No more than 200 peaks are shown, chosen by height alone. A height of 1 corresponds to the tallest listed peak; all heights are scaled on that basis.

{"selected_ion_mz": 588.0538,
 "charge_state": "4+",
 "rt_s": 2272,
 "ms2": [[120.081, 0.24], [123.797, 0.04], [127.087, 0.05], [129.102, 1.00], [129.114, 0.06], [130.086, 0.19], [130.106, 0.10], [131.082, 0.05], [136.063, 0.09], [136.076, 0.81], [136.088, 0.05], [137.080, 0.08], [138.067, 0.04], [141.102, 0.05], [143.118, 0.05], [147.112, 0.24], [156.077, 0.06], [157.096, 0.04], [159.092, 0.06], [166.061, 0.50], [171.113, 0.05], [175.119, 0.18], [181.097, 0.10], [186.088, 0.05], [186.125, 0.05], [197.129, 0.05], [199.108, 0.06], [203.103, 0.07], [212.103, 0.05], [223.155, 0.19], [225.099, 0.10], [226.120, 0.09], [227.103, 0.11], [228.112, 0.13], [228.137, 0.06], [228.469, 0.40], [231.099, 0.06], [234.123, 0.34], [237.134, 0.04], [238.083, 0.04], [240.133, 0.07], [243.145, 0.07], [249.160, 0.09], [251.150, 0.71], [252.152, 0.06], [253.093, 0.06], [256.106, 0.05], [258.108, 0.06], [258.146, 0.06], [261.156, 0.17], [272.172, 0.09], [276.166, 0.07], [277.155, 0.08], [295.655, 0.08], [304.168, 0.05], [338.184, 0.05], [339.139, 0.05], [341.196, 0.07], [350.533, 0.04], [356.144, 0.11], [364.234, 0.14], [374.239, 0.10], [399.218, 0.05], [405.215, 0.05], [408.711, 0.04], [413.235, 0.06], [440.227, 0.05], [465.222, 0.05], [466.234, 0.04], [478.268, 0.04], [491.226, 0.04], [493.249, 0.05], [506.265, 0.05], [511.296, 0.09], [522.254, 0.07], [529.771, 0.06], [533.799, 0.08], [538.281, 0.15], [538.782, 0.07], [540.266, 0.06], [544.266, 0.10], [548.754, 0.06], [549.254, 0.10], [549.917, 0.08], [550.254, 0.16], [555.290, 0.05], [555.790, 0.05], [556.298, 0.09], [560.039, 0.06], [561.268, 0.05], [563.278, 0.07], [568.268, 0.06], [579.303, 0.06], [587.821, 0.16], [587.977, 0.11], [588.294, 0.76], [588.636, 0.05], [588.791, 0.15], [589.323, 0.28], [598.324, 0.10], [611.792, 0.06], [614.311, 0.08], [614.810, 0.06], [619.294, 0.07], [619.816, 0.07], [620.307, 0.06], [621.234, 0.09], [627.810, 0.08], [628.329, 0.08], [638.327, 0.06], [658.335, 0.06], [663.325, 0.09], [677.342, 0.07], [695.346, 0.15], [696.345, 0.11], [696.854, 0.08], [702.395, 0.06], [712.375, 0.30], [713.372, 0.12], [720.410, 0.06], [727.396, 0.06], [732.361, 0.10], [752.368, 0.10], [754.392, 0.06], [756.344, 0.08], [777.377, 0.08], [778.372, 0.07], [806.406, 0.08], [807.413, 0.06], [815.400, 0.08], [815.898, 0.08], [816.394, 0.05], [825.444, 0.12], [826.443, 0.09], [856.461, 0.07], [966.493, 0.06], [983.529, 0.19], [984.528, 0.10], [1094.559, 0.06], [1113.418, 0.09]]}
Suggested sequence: IHLNKNPEEYQGTLNSHLNK
ID confidence: 99%
Modifications: none | Chemical formula: C102H161N31O33 | Calculated monoisotopic mass: 2348.1873 Da | Precursor error: -0.5 ppm | Intensity explained: 42% | Bond coverage: 13 of 19 | Source protein: Inhibitor of Bruton tyrosine kinase (IBTK, Q9P2D0) | Protein's organism: Homo sapiens | Neutral mass: 2348.186 Da
Annotation: 147.112 [y1]; 261.156 [y2]; 131.082 [y2^2]; 374.239 [y3]; 511.296 [y4]; 598.324 [y5]; 712.375 [y6]; 825.444 [y7]; 413.235 [y7^2]; 983.529 [y9]; 556.298 [y10^2]; 815.400 [y14^2]; 251.150 [b2]; 364.234 [b3]; 720.410 [b6]; 538.281 [b9^2]; 619.816 [b10^2]; 129.102 [y1-H2O]; 130.086 [y1-NH3]; 243.145 [y2-H2O]; 695.346 [y6-NH3]; 966.493 [y9-NH3]; 1094.559 [y10-NH3]; 806.406 [y14-H2O^2]; 702.395 [b6-H2O]; 529.771 [b9-NH3^2]; 223.155 [a2]; 338.184 [internal-SHL]; 339.139 [internal-NSH]; 356.144 [internal-PEE]; 136.076 [immonium Y]; 130.106 [y1-H2O+i]; 137.080 [immonium Y+i]; 252.152 [b2+i]; 538.782 [b9^2+i]; 696.345 [y6-NH3+i]; 713.372 [y6+i]; 815.898 [y14^2+i]; 816.394 [y14^2+2i]; 826.443 [y7+i]; 984.528 [y9+i]

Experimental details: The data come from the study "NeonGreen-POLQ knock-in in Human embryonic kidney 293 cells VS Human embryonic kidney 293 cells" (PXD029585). The sample material stems from Homo sapiens. Conditions of this sample: strain: HEK-293T; material: nuclear extract; extract: mNeonGreen-Trap immunoprecipitation. Digestion protease: trypsin. Spectra were recorded on Orbitrap Exploris 480 using HCD fragmentation.